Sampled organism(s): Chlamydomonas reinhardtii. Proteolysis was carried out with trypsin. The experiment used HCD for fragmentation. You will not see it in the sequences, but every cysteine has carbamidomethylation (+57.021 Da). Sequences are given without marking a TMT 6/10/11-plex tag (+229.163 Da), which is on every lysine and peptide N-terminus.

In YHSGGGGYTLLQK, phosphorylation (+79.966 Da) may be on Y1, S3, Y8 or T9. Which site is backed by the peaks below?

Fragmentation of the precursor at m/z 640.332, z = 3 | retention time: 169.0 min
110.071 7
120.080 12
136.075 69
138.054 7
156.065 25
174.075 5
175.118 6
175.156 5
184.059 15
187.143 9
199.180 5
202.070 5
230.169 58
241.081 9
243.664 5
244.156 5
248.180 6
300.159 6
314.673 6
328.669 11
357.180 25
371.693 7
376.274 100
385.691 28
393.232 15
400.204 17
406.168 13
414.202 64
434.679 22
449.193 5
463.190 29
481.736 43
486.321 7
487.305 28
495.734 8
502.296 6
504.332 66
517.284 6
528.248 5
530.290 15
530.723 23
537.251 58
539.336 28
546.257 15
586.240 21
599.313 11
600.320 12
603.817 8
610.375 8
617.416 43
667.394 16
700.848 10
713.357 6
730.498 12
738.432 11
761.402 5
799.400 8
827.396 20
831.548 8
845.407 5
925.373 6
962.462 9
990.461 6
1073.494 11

The modified residue is S3: YHS(+79.97)GGGGYTLLQK. b1 at 393.232 and b2 at 530.290 can be matched with the modification on S3, but not with it on Y1. The fragment evidence, b5++ at 406.168, b6++ at 434.679 and b7++ at 463.190, agrees with S3 but not with Y8. There is a fit between b5++ at 406.168, b6++ at 434.679 and b7++ at 463.190 and S3, and none between b5++ at 406.168, b6++ at 434.679 and b7++ at 463.190 and T9.

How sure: 0.99
What each peak is: immonium H 110.071, immonium Y 136.075, whole tag 230.169, y2-NH3++ 244.156, b3-H3PO4++ 300.159, b4-H3PO4++ 328.669, b5-H3PO4++ 357.180, y1 376.274, b6-H3PO4++ 385.691, b1 393.232, b5++ 406.168, b7-H3PO4++ 414.202, b6++ 434.679, b7++ 463.190, y2-H2O 486.321, y2-NH3 487.305, b8-H3PO4++ 495.734, a2 502.296, y2 504.332, b2 530.290, b9-H3PO4++ 546.257, b9-H2O++ 586.240, b3-H3PO4 599.313, y3 617.416, b5-H3PO4 713.357, y4 730.498, b7-H3PO4 827.396, y5 831.548, b7 925.373, b8-H3PO4 990.461